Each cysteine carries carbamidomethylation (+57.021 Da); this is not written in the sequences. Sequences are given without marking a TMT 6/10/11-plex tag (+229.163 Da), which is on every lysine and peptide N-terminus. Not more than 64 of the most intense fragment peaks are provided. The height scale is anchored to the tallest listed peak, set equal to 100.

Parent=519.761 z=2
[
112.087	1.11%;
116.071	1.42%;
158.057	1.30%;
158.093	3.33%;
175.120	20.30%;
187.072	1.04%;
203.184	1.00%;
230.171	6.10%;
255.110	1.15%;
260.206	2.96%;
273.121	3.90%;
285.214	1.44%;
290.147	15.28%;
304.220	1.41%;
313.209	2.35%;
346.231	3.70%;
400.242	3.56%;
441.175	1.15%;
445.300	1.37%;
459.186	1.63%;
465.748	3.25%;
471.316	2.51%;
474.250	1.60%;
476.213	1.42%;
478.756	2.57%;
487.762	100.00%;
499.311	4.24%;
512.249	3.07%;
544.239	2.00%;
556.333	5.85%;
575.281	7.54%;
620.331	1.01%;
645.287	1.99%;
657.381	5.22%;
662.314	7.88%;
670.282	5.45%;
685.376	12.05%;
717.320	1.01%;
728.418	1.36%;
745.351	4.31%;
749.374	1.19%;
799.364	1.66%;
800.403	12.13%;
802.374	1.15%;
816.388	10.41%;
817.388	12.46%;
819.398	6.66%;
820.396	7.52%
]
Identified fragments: immonium R-NH3 = 112.087 | y1-NH3 = 158.093 | y1 = 175.120 | tag ion = 230.171 | y2-NH3 = 273.121 | y2 = 290.147 | b2-CH4SO = 400.242 | y4-NH3 = 459.186 | y4 = 476.213 | parent-CH4SO++ = 487.762 | b3-CH4SO = 499.311 | b4-CH4SO = 556.333 | y5 = 575.281 | b4 = 620.331 | y6-NH3 = 645.287 | y6 = 662.314 | b5-CH4SO = 685.376 | b5 = 749.374 | b6-CH4SO = 800.403
Possible peptides: {"M[Oxidation]SVGEDR": "confident"}
Modifications: oxidation on M1; Molecular formula: C38[13C]4H72N11[15N]O16S; Monoisotopic mass: 1037.5014 Da; Bond coverage: 6 of 6; Protein: Tyrosine--tRNA ligase (tyrS, B8G0N6); Protein's organism: Desulfitobacterium hafniense; Precursor neutral mass: 1037.507 Da

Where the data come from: The biological source of the sample is Desulfitobacterium hafniense DCB-2. Experimental condition: strain: DCB-2; material: cells; extract: OFF-Gel peptide fraction; fraction: 01. Proteins were proteolysed with trypsin. The instrument was Orbitrap Fusion Lumos, and the fragmentation method was HCD.